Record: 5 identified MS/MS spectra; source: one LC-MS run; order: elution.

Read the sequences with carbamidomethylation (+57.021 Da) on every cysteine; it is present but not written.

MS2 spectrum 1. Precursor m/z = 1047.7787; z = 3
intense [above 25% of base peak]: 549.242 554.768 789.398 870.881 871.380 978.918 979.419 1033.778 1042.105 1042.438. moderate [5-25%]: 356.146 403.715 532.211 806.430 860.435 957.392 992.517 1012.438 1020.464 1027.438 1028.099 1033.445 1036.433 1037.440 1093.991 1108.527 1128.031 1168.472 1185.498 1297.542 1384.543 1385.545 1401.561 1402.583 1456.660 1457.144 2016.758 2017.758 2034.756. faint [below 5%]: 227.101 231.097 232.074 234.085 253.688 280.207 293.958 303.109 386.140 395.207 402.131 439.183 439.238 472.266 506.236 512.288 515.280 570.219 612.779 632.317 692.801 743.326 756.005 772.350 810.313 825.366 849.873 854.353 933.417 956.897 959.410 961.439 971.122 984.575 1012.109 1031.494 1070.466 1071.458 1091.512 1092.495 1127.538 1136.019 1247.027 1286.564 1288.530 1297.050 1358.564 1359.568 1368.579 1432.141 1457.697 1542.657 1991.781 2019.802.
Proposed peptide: (+43.01)-RFSDTCFLDTDGQATCDACAPGYTGRR
Confidence: good
PTMs: carbamylation on the N-terminus
Peak labels: 232.074: int. AC, 395.207: y7-NH3++, 403.715: y7++, 439.238: y8++, 472.266: y4-NH3+, 532.211: b4-NH3+, 549.242: b4+, 554.768: y10++, 632.317: int. PGYTGR, 789.398: y7-NH3+, 806.430: y7+, 810.313: b6+, 860.435: y8-NH3+, 870.881: y16++, 871.380: y16++ iso1, 957.392: b7+, 978.918: y18++, 979.419: y18++ iso1, 1020.464: y9-NH3+, 1027.438: y19-H2O++, 1036.433: y19++, 1042.105: parent-NH3+++, 1070.466: b8+, 1091.512: y10-NH3+, 1108.527: y10+, 1168.472: b20++, 1185.498: b9+, 1286.564: b10+, 1288.530: y23-NH3++, 1297.050: y23++, 1384.543: b11-NH3+, 1385.545: b11-NH3+ iso1, 1401.561: b11+, 2016.758: b17-NH3+, 2017.758: b17-NH3+ iso1

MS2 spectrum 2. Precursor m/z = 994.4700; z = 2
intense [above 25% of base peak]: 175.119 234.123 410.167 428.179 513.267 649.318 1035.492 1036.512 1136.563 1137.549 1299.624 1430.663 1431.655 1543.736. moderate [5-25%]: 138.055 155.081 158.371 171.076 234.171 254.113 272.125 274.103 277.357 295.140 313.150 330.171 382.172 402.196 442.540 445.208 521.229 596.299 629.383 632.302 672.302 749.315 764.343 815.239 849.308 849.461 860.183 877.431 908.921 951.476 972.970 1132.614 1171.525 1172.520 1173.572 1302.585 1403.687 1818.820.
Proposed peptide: (+43.01)-KGTDIMYTGTLDCWRK
Confidence: firm
PTMs: carbamylation on the N-terminus
Peak labels: 274.103: int. GTD, 313.150: b3-NH3+, 330.171: b3+, 428.179: b4-NH3+, 445.208: b4+, 632.302: y4-NH3+, 649.318: y4+, 672.302: b6-NH3+, 764.343: y5+, 877.431: y6+, 908.921: y15++, 1035.492: y8+, 1136.563: y9+, 1299.624: y10+, 1430.663: y11+, 1431.655: y11+ iso1, 1543.736: y12+

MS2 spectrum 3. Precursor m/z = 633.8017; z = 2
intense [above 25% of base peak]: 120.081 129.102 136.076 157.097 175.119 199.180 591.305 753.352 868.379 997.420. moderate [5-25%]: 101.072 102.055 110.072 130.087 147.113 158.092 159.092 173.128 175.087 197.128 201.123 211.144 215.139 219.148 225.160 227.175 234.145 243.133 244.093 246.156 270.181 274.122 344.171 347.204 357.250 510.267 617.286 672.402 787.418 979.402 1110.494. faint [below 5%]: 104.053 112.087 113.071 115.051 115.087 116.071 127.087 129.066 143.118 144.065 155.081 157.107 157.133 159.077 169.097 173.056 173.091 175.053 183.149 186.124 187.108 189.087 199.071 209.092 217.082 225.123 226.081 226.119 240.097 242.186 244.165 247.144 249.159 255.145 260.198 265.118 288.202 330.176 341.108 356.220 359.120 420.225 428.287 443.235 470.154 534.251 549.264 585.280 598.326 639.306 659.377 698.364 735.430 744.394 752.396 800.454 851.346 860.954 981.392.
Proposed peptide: (+43.01)-LIEDNEYTAR
Confidence: firm
PTMs: carbamylation on the N-terminus
Peak labels: 102.055: imm. E, 112.087: imm. R-NH3, 129.102: a1+, 136.076: imm. Y, 155.081: int. TA-H2O, 157.097: b1+, 157.107: y1-H2O+, 158.092: y1-NH3+, 173.091: int. TA, 175.119: y1+, 215.139: int. IE-CO, 225.123: int. IE-H2O, 226.081: int. NE-H2O, 242.186: a2+, 243.133: int. IE, 244.093: int. NE, 246.156: y2+, 265.118: int. YT, 270.181: b2+, 330.176: y3-NH3+, 341.108: int. EDN-H2O, 347.204: y3+, 359.120: int. EDN, 510.267: y4+, 639.306: y5+, 753.352: y6+, 851.346: y7-NH3+, 868.379: y7+, 979.402: y8-H2O+, 997.420: y8+

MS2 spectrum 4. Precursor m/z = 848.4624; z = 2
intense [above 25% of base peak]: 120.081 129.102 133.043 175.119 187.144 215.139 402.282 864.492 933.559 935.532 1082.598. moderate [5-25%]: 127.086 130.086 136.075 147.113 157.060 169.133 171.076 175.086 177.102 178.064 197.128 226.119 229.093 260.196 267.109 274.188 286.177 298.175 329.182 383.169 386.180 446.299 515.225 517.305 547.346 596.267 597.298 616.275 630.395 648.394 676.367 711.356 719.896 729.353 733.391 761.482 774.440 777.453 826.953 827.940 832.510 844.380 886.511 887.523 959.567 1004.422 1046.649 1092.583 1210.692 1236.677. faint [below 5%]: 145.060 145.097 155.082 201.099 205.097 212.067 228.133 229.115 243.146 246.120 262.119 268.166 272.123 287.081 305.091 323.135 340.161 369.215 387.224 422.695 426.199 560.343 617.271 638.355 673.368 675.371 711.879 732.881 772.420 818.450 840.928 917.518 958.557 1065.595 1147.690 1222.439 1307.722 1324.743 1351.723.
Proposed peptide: (+43.01)-TLNNKFASFIDKVR
Confidence: firm
PTMs: carbamylation on the N-terminus
Peak labels: 120.081: imm. F, 145.060: b1+, 175.119: y1+, 274.188: y2+, 402.282: y3+, 517.305: y4+, 597.298: b5-NH3+, 630.395: y5+, 711.879: b12++, 719.896: y12++, 777.453: y6+, 864.492: y7+, 917.518: y8-H2O+, 935.532: y8+, 1082.598: y9+, 1210.692: y10+, 1307.722: y11-NH3+, 1324.743: y11+

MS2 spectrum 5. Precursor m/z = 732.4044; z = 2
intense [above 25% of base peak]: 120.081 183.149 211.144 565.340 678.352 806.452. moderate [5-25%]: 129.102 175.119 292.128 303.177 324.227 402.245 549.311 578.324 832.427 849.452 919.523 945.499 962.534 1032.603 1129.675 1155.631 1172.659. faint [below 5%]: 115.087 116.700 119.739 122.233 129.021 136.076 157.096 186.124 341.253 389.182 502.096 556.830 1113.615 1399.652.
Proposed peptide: (+43.01)-SGFPLLKEFVQR
Confidence: firm
PTMs: carbamylation on the N-terminus
Peak labels: 120.081: imm. F, 175.119: y1+, 183.149: int. PL-CO, 211.144: int. PL, 303.177: y2+, 324.227: int. PLL, 402.245: y3+, 549.311: y4+, 556.830: y9-NH3++, 565.340: y9++, 678.352: y5+, 806.452: y6+, 919.523: y7+, 1032.603: y8+, 1129.675: y9+

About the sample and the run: Species: Homo sapiens. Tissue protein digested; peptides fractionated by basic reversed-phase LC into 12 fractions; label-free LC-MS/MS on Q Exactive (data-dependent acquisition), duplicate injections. Sample details: material: lung tissue; clinical group: lung squamous cell carcinoma tumor; method: label-free LC-MS/MS, Q Exactive, basic reversed-phase fractionation; fraction: bRPLC fraction 01. The digesting enzyme was trypsin. Peptide fragmentation: HCD.